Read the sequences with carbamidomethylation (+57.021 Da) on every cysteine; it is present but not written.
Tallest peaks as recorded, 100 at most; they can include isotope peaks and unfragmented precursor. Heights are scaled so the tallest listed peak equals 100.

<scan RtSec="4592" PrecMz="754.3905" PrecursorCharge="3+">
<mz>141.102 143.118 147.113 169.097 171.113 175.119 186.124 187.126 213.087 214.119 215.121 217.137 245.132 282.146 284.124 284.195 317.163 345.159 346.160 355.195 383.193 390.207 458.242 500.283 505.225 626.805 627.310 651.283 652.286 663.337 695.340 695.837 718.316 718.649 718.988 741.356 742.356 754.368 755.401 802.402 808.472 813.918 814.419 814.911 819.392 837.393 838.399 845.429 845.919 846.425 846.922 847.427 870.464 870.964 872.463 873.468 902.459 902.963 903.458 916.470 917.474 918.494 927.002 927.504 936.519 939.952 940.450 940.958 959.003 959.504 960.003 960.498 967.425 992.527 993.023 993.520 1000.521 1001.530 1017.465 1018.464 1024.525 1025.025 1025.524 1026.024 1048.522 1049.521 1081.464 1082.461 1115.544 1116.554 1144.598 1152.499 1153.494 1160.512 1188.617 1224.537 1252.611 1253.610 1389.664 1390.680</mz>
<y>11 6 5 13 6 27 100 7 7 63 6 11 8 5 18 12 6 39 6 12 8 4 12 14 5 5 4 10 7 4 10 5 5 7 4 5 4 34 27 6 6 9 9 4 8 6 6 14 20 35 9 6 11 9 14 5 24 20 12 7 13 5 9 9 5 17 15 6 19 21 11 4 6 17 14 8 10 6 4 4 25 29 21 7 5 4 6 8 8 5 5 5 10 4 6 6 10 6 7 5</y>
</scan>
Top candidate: NVMLLSTIHHDQPM(+15.99)KPLDR [secure]
Modified residues: oxidation on M14 | Monoisotopic mass: 2260.1456 Da | Intensity explained: 65% | Bonds covered: 12 of 18 | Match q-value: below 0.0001 | Neutral mass: 2260.150 Da
Assignments: y1 175.12 | y4 500.28 | y7 872.46 | y8 1000.52 | y9 1115.54 | y10 1252.61 | y10(2+) 626.81 | y11 1389.66 | y13(2+) 802.40 | y14(2+) 845.92 | y15(2+) 902.46 | y16(2+) 959.00 | y17(2+) 1024.53 | b2 214.12 | b3 345.16 | b4 458.24 | b12(2+) 695.34 | y8-64 936.52 | y10-64 1188.62 | y14-64(2+) 813.92 | y14-17(2+) 837.39 | y15-64(2+) 870.46 | y16-64(2+) 927.00 | b9-17 992.53 | a2 186.12 | a3 317.16 | internal-ML-28 217.14 | internal-ML 245.13 | a2+i 187.13 | b2+i 215.12 | b3+i 346.16 | y10(2+)+i 627.31 | b12(2+)+i 695.84 | y14-64(2+)+i 814.42 | y14(2+)+i 846.43 | y14(2+)+2i 846.92 | y14(2+)+3i 847.43 | y15-64(2+)+i 870.96 | y7+i 873.47 | y15(2+)+i 902.96 | y15(2+)+2i 903.46 | y16-64(2+)+i 927.50 | y16(2+)+i 959.50 | y16(2+)+2i 960.00 | y16(2+)+3i 960.50 | y8+i 1001.53 | y17(2+)+i 1025.03 | y17(2+)+2i 1025.52 | y17(2+)+3i 1026.02 | y9+i 1116.55 | y10+i 1253.61

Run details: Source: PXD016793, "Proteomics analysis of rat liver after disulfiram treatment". Organism: Rattus norvegicus. The protease here was trypsin. Acquisition details: instrument Q Exactive, fragmentation HCD.